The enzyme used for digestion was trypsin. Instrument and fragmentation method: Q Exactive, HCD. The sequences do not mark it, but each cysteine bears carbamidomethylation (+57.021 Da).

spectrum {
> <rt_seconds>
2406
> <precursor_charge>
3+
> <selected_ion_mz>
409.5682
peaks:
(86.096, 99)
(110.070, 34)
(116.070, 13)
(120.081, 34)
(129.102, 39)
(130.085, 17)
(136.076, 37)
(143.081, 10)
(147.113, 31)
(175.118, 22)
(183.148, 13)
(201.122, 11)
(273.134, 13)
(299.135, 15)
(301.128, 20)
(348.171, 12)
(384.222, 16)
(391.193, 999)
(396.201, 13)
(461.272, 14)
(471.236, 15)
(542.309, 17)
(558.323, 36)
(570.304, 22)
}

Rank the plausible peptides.
HYLGVVPGSGIK
Certainty: 0.99

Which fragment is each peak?
* 86.096 = L/I immonium
* 129.102 = y1-H2O
* 136.076 = Y immonium
* 558.323 = y6
* 110.070 = H immonium
* 147.113 = y1
* 570.304 = b5
* 301.128 = b2
* 130.085 = y1-NH3
* 542.309 = a5
* 471.236 = b4
* 299.135 = internal-PGSG
* 461.272 = y5
* 273.134 = a2
* 396.201 = b3-H2O

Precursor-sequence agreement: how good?
The theoretical m/z is 409.5679, which gives an error of +0.7 ppm.

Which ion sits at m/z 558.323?
The annotation at m/z 558.323 is y6, which stands for the last 6 residues (PGSGIK), charge 1+.

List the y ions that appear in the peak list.
y1, y5 and y6.

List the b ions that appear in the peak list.
b2, b4 and b5.